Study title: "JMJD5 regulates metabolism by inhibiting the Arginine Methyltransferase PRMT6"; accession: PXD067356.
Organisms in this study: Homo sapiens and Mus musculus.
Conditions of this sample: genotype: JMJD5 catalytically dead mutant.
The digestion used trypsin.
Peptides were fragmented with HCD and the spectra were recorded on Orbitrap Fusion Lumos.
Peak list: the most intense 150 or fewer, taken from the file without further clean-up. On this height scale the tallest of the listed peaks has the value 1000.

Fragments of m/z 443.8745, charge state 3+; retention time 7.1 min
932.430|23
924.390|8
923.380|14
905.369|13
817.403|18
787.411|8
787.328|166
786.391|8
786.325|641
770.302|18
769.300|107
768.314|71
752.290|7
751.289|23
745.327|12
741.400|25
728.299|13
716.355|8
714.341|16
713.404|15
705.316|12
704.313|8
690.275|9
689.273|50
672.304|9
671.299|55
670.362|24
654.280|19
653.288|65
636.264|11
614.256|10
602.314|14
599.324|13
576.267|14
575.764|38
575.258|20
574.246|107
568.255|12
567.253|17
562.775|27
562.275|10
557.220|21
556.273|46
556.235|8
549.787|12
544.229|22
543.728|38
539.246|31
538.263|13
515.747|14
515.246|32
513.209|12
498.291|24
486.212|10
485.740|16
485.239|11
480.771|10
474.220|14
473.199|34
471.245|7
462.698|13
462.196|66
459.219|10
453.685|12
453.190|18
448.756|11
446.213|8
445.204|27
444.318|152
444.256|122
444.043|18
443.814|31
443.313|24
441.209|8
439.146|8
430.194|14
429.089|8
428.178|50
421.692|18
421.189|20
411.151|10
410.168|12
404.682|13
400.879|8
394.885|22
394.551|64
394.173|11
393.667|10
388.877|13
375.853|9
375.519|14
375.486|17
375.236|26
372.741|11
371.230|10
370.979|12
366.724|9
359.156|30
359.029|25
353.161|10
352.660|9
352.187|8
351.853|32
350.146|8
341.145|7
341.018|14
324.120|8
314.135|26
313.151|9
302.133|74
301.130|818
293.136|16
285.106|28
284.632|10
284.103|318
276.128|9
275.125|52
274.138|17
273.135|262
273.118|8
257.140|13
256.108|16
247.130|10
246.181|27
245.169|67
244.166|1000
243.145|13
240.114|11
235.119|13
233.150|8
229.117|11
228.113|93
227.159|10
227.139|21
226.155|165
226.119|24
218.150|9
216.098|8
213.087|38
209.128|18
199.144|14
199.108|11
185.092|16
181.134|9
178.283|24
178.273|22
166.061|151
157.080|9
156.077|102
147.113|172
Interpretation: YHPDTNKDDPK
Assignment confidence: high, 99%
Not ruled out: n/a
PTMs: none
Chemical formula: C57H84N16O21
Precursor mass error: +1.5 ppm
Bond coverage: 9 of 10
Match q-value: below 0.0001
Neutral mass: 1328.602 Da
Stretches of unproven order: Y1-H2
Fragment ions: y1 (147.11); y2 (244.17); y4 (474.22); y5 (602.31); y6 (716.36); y7 (817.40); y8 (932.43); y9^2+ (515.25); b2 (301.13); b4 (513.21); b5 (614.26); b6 (728.30); b8^2+ (486.21); b9^2+ (543.73); y2-H2O (226.16); y2-NH3 (227.14); y10-NH3^2+ (575.26); a2 (273.14); int(PD-CO) (185.09); int(PD) (213.09); int(TN) (216.10); int(HP) (235.12); int(NK) (243.15); int(PDT) (314.14); int(HPD) (350.15); int(KDD) (359.16); int(PDTN) (428.18); int(DTNK) (459.22); int(NKDD) (473.20); int(PDTNK) (556.27); int(PDTNKD) (671.30); y2-H2O isotope (227.16); y2 isotope (245.17); a2 isotope (274.14); b2 isotope (302.13); y9^2+ isotope (515.75); b9^2+ isotope (544.23); int(PDTNKD) isotope (672.30)